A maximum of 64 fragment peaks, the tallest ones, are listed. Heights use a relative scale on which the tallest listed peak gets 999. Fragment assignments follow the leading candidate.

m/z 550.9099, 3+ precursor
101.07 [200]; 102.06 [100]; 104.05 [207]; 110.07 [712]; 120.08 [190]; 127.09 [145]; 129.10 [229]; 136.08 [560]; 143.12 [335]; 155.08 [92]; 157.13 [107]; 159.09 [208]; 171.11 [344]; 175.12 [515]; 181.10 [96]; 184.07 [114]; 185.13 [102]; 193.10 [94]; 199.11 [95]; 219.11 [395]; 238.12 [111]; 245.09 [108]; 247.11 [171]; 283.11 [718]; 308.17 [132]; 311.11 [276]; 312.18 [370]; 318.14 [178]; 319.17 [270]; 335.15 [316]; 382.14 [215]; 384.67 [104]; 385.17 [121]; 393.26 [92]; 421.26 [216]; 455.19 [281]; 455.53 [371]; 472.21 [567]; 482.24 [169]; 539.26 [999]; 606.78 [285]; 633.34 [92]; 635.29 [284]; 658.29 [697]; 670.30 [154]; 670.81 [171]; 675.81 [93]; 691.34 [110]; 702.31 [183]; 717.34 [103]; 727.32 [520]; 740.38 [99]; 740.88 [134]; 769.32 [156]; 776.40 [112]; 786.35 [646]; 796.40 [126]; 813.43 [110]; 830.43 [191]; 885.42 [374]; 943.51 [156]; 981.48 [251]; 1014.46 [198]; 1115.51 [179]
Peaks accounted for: 175.12 = y1, 335.15 = y2, 472.21 = y3, 658.29 = y4, 786.35 = y5, 885.42 = y6, 1014.46 = y7, 1115.51 = y8, 606.78 = y9^2, 635.29 = y10^2, 670.81 = y11^2, 311.11 = b2, 382.14 = b3, 769.32 = y5-NH3, 247.11 = b2-CH4SO, 318.14 = b3-CH4SO, 702.31 = b7-CH4SO, 283.11 = a2, 127.09 = int(GP-CO), 155.08 = int(GP), 171.11 = int(PT-CO), 181.10 = int(PT-H2O), 199.11 = int(PT), 385.17 = int(GPTE), 101.07 = Q immonium, 102.06 = E immonium, 104.05 = M immonium, 110.07 = H immonium, 136.08 = Y immonium, 159.09 = W immonium
Top candidate: M[Oxidation]YAGPTEVQWHC[Carbamidomethyl]R (very high)
Elemental formula: C71H103N21O21S2
Matched intensity: 56%
Species: Homo sapiens
Observed mass: 1649.708 Da
Stretches of unproven order: M1-Y2

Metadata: Organism: Homo sapiens. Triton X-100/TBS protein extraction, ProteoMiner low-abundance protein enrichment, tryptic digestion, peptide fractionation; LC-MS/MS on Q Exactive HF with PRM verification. Recorded for this sample: material: bladder tissue; method: LC-MS/MS, Q Exactive HF. Fragmentation: HCD.